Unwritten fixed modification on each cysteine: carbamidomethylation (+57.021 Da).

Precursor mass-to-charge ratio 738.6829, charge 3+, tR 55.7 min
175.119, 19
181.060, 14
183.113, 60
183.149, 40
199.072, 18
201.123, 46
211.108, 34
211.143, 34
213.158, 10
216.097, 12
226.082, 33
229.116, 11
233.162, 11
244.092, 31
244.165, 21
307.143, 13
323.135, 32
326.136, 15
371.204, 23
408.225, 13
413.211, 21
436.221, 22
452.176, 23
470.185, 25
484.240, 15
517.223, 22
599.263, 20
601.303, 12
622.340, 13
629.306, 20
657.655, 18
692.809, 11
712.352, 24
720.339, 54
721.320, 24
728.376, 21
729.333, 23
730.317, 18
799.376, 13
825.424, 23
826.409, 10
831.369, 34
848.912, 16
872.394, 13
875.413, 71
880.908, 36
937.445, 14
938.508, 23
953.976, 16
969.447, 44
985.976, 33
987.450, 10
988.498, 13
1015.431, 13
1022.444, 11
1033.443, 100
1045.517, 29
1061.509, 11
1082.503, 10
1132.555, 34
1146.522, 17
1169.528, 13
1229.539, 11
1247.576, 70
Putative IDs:
- ENPLVNYTHLPTAM[+15.9949]MDHSK | uncertain
- ENPLVNYTHLPTAMM[+15.9949]DHSK | uncertain
The fragments leave the site open.
Measured neutral mass: 2213.027 Da
Identified fragments (first sequence): 371.204 -> y3+, 1033.443 -> y9+, 517.223 -> y9++, 1146.522 -> y10+, 692.809 -> y12++, 831.369 -> y14++, 880.908 -> y15++, 937.445 -> y16++, 985.976 -> y17++, 657.655 -> y17+++, 244.092 -> b2+, 799.376 -> b14++, 599.263 -> y5-H2O+, 969.447 -> y9-CH4SO+, 1015.431 -> y9-H2O+, 872.394 -> y15-NH3++, 953.976 -> y17-CH4SO++, 226.082 -> b2-H2O+, 323.135 -> b3-H2O+, 436.221 -> b4-H2O+, 216.097 -> a2+

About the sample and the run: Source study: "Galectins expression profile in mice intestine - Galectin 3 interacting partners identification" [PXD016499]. Species sampled: Mus musculus. Jejunum enterocyte lysates (Triton X-100/NP40); lactose-agarose pull-down with on-bead trypsin/LysC digestion, or Gal3-His Ni-NTA pull-down, SDS-PAGE band, in-gel digestion, StageTip desalting; nanoLC-MS/MS on Q Exactive HF-X or Orbitrap Fusion. Conditions of this sample: strain: C57BL/6; material: jejunum enterocytes. Protease for the digest: trypsin. Peptide fragmentation: HCD.